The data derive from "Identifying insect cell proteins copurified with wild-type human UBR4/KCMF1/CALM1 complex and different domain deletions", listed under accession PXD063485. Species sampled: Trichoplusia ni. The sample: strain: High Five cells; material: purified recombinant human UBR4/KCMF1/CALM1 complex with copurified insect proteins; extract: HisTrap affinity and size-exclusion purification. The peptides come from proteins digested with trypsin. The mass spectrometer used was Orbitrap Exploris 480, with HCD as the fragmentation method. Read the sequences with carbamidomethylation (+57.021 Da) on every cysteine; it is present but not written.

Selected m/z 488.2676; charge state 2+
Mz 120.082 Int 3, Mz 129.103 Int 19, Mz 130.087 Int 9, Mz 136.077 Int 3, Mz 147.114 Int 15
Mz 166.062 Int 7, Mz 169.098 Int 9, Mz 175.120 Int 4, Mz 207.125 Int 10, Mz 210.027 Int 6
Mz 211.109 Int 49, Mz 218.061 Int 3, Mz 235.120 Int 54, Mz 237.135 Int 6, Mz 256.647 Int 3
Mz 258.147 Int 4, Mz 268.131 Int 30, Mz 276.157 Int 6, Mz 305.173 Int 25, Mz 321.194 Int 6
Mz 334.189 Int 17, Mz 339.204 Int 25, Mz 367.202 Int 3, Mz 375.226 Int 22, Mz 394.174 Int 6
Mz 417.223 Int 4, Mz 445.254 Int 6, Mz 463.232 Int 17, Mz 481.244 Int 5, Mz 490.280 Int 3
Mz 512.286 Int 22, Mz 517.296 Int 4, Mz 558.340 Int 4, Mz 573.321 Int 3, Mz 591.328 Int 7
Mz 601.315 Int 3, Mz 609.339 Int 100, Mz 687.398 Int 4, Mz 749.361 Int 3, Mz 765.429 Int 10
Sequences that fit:
1. LN(-17.03)GVPHVEK [75%]
Neutral mass: 974.521 Da
Marked peaks:
Mz 120.082 Int 3 [n/a], Mz 129.103 Int 19 [y_1-H2O], Mz 130.087 Int 9 [y_1-NH3], Mz 136.077 Int 3 [n/a], Mz 147.114 Int 15 [y_1]
Mz 166.062 Int 7 [n/a], Mz 169.098 Int 9 [n/a], Mz 175.120 Int 4 [n/a], Mz 207.125 Int 10 [internal PH-CO], Mz 210.027 Int 6 [n/a]
Mz 211.109 Int 49 [b_2], Mz 218.061 Int 3 [n/a], Mz 235.120 Int 54 [internal PH], Mz 237.135 Int 6 [internal HV], Mz 256.647 Int 3 [y_4++]
Mz 258.147 Int 4 [y_2-H2O], Mz 268.131 Int 30 [b_3], Mz 276.157 Int 6 [y_2], Mz 305.173 Int 25 [y_5++], Mz 321.194 Int 6 [n/a]
Mz 334.189 Int 17 [internal VPH], Mz 339.204 Int 25 [a_4], Mz 367.202 Int 3 [b_4], Mz 375.226 Int 22 [y_3], Mz 394.174 Int 6 [n/a]
Mz 417.223 Int 4 [n/a], Mz 445.254 Int 6 [n/a], Mz 463.232 Int 17 [internal PHVE], Mz 481.244 Int 5 [n/a], Mz 490.280 Int 3 [n/a]
Mz 512.286 Int 22 [y_4], Mz 517.296 Int 4 [n/a], Mz 558.340 Int 4 [n/a], Mz 573.321 Int 3 [a_6], Mz 591.328 Int 7 [y_5-H2O]
Mz 601.315 Int 3 [b_6], Mz 609.339 Int 100 [y_5], Mz 687.398 Int 4 [n/a], Mz 749.361 Int 3 [n/a], Mz 765.429 Int 10 [y_7]